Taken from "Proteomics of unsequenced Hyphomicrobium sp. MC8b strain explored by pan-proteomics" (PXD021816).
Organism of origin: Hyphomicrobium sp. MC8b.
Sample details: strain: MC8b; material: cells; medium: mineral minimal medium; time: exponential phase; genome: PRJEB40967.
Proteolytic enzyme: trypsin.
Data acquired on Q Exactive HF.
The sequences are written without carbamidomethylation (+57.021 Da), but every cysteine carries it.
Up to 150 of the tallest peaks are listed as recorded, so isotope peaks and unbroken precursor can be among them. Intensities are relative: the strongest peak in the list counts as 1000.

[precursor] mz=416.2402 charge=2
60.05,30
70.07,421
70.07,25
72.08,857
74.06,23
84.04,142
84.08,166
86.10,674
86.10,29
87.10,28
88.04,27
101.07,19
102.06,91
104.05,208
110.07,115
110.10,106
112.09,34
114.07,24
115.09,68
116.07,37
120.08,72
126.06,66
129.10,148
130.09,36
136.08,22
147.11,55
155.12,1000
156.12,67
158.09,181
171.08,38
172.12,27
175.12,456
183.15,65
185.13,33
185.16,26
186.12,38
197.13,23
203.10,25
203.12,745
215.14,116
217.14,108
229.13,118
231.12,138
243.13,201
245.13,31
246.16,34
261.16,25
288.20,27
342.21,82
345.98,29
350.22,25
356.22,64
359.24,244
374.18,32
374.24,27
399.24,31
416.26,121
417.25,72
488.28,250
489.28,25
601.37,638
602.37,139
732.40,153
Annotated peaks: [(175.12, "y1 +R"), (246.16, "y2 +A"), (359.24, "y3 +L"), (488.28, "y4 +E"), (601.37, "y5 +L"), (732.40, "y6 +M"), (231.12, "b2 +VM"), (158.09, "y1-NH3"), (229.13, "y2-NH3"), (342.21, "y3-NH3"), (203.12, "a2"), (185.13, "internal LA"), (215.14, "internal LE-CO"), (217.14, "internal ML-CO"), (243.13, "internal LE"), (245.13, "internal ML"), (356.22, "internal LEL"), (374.18, "internal MLE"), (72.08, "imm. V"), (84.04, "imm. E-H2O"), (86.10, "imm. L/I"), (102.06, "imm. E"), (104.05, "imm. M"), (112.09, "imm. R-NH3"), (87.10, "imm. L/I iso1"), (489.28, "y4 iso1"), (602.37, "y5 iso1")]
Top candidate: VMLELAR
ID confidence: secure, 99%
Molecular formula: C36H66N10O10S; Calculated monoisotopic mass: 830.4684 Da; Explained intensity: 65%; Cleavages seen: 6 of 6; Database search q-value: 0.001; Protein: Phosphatidylethanolamine N-methyltransferase (HYPDE_36058, N0B774); Precursor neutral mass: 830.466 Da